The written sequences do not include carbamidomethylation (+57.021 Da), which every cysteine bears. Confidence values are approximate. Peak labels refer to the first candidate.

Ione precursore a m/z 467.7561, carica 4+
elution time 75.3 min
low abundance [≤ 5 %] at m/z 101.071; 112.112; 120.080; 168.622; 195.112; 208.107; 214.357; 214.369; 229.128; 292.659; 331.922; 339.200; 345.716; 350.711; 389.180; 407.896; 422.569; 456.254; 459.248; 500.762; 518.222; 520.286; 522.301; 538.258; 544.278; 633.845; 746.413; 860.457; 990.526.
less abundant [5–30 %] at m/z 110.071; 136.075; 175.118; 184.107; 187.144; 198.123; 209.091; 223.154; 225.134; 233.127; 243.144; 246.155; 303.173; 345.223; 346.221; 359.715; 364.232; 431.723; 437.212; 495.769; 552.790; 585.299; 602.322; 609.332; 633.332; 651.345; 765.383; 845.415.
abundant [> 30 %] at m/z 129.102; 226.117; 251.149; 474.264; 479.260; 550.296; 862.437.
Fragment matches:
175.118 y1 +R
246.155 y2 +A
345.223 y3 +V
474.264 y4 +E
602.322 y5 +Q
765.383 y6 +Y
862.437 y7 +P
431.723 y7++
990.526 y8 +K
495.769 y8++
552.790 y9++ +N
609.332 y10++ +L
251.149 b2 +HL
364.232 b3 +I
479.260 b4 +N(+0.98)
550.296 b5 +A
651.345 b6 +T
633.845 b11++
229.128 y2-NH3
456.254 y4-H2O
585.299 y5-NH3
292.659 y5-H2O++
845.415 y7-NH3
544.278 y9-NH3++
346.221 b3-H2O
633.332 b6-H2O
746.413 b7-H2O
860.457 b8-H2O
223.154 a2
522.301 a5
243.144 internal NK
389.180 internal PYQ
518.222 internal PYQE
101.071 imm. Q
110.071 imm. H
136.075 imm. Y
Peptide: HLIN(+0.98)ATLNKPYQEVAR
Certainty: 99%
Mods: deamidation on N4
Chemical formula: C83H134N24O25
Cleavages seen: 14 of 15
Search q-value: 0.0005
Organism: Stylophora pistillata
Precursor neutral mass: 1866.995 Da

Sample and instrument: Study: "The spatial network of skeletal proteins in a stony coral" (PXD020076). This sample is of Stylophora pistillata origin. The sample: material: skeleton (cleaned skeletal powder); treatment: BS3 cross-linking; extract: EDTA-soluble skeletal organic matrix. enzyme=trypsin. Tandem mass spectra were obtained on Q Exactive HF.